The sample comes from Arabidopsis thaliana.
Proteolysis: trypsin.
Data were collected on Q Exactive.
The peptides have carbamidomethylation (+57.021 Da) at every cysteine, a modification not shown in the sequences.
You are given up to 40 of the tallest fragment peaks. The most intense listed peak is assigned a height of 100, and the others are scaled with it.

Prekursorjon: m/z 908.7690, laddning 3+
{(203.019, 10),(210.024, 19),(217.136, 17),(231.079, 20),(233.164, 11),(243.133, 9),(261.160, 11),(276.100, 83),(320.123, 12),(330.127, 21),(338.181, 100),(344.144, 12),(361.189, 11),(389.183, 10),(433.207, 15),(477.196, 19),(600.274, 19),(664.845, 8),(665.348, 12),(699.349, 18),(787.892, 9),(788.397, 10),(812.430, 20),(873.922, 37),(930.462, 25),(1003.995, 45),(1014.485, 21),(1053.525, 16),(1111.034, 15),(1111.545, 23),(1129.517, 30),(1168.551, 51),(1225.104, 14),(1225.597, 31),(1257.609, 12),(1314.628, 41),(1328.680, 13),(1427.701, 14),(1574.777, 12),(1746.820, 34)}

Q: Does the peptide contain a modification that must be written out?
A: No, there is none to report.

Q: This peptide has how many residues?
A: 24 amino acid residues.

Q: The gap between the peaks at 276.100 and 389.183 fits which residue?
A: The observed gap, 113.083, agrees with the residue mass of leucine or isoleucine (L/I), 113.084.

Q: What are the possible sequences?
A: SGMIDDVFIGDFLGKDSDIVFDYR
Match confidence: 99%

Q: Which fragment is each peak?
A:
- 338.181: y2
- 600.274: y4
- 699.349: y5
- 812.430: y6
- 1014.485: y8
- 1129.517: y9
- 1257.609: y10
- 1314.628: y11
- 1427.701: y12
- 1574.777: y13
- 787.892: y13++
- 1746.820: y15
- 873.922: y15++
- 930.462: y16++
- 1003.995: y17++
- 1053.525: y18++
- 1111.034: y19++
- 1168.551: y20++
- 1225.104: y21++
- 276.100: b3
- 389.183: b4
- 361.189: a4
- 233.164: FI-CO internal
- 261.160: FI internal
- 320.123: GDF internal
- 330.127: DDV internal
- 344.144: IDD internal
- 433.207: FIGD internal
- 477.196: DDVF internal
- 788.397: y13++ M+1
- 1111.545: y19++ M+1
- 1225.597: y21++ M+1

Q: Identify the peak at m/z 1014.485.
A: Assignment for m/z 1014.485: y8, i.e. the last 8 residues (SDIVFDYR), charge 1+.

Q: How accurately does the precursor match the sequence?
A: The error is +2.3 ppm, given a calculated m/z of 908.7669.

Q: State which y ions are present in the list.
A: y2, y4, y5, y6, y8, y9, y10, y11, y12, y13, y15, y16, y17, y18, y19, y20 and y21.

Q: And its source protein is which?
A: Ribulose bisphosphate carboxylase/oxygenase activase, chloroplastic (At1g73110, A0A5S9WTY3), residues 99 to 122 (not unique: other genes encoding it, 2).